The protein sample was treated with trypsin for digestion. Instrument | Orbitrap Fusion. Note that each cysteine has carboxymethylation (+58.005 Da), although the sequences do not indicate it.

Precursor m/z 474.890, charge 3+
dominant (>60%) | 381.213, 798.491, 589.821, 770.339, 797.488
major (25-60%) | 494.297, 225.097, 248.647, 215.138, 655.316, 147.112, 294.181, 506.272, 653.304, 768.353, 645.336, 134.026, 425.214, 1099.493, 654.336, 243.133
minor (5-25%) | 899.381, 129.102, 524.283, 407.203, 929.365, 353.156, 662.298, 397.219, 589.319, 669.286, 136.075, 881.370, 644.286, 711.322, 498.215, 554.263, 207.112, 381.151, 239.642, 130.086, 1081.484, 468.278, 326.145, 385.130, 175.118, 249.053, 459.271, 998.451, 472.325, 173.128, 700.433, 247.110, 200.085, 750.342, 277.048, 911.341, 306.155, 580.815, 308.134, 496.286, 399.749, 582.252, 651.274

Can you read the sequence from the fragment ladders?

At charge 3+, a precursor m/z of 474.890 gives a neutral mass of 1421.648 Da.

y series (read from the C-terminus; start 19.018, water plus a proton):
y1 147.112: +128.094 = K
y2 294.181: +147.069 = F
y3 381.213: +87.032 = S
y4 494.297: +113.084 = L/I
y5 655.316: +161.019 = C(+58.01)
y6 770.339: +115.023 = D
y7 899.381: +129.042 = E
y8 998.451: +99.070 = V
y9 1099.493: +101.042 = T
What remains between the final y ion and the whole peptide (MH+)? 323.16 = a stretch that the mass alone does not identify

b ions read from the N-terminal end; the starting point is a proton (1.007):
b? 425.214: +424.207 = a stretch that the mass alone does not identify
b? 524.283: +99.069 = V
b? 768.353: +244.070 = perhaps D + E, or M(+15.99) + P (order unknown)
b? 929.365: +161.012 = C(+58.01)

The steps fix (323.16 Da)TVEDCLSFK, where a mass stands for residues that they leave open. Mass does not tell L from I, so L stands for either.

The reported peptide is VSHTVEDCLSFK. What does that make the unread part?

323.16: VSH, 323.159 by calculation
Its calculated mass is 1421.650 Da, and the precursor gives 1421.648.

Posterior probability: 0.99
Annotation: 129.102 (y1-H2O+), 130.086 (y1-NH3+), 147.112 (y1+), 225.097 (SH internal), 249.053 (DC-CO internal), 277.048 (DC internal), 294.181 (y2+), 306.155 (b3-H2O+), 308.134 (SHT-H2O internal), 326.145 (SHT internal), 381.213 (y3+), 397.219 (a4+), 407.203 (b4-H2O+), 425.214 (b4+), 494.297 (y4+), 496.286 (a5+), 506.272 (b5-H2O+), 524.283 (b5+), 655.316 (y5+), 662.298 (y11++), 750.342 (b7-H2O+), 768.353 (b7+), 770.339 (y6+), 881.370 (y7-H2O+), 899.381 (y7+), 929.365 (b8+), 998.451 (y8+), 1081.484 (y9-H2O+), 1099.493 (y9+)